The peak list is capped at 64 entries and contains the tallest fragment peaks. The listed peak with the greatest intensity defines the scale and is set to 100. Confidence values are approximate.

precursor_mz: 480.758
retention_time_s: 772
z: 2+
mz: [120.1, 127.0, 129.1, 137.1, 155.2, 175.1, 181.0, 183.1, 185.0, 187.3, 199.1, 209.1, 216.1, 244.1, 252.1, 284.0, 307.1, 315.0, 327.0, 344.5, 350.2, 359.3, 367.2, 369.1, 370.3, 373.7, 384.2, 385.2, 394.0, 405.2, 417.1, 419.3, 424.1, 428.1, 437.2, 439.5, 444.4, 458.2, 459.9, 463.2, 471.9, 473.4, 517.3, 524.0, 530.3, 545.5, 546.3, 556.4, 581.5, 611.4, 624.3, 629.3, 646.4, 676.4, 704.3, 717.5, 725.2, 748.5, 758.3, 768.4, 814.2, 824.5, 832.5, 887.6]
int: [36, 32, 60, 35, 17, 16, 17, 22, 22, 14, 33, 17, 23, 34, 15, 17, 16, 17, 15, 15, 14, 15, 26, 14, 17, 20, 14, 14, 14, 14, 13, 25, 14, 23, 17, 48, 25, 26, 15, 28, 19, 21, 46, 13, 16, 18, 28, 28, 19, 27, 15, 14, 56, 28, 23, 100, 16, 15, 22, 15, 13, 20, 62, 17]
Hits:
#1 [Carbamidomethyl]-ADAETLRK [likely]
#2 AD[Carbamidomethyl]AETLRK [unlikely]
The fragments leave the site open.
From protein: Annexin A5 (ANXA5, P08758)
Protein positions: 19-26
Organism: Homo sapiens
Observed mass: 959.501 Da
Identified fragments for the leading candidate:
717.5,y6
832.5,y7
129.1,b1
646.4,y5
517.3,y4
244.1,b2
216.1,a2
471.9,prec-H2O++
359.3,y6++

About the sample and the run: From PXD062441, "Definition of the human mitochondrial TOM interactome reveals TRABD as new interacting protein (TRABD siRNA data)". The analysed material came from Homo sapiens. Experimental condition: strain: HEK293 Flp-In T-REx; material: whole cell lysate; medium: SILAC DMEM high glucose with 10% dialyzed FBS; time: 72 h after siRNA transfection; silac mix: TRABD siRNA versus non-targeting siRNA. Digest: trypsin. The instrument in this experiment was Orbitrap Ascend; ions were fragmented by HCD. Fragment tolerance: 0.5 m/z.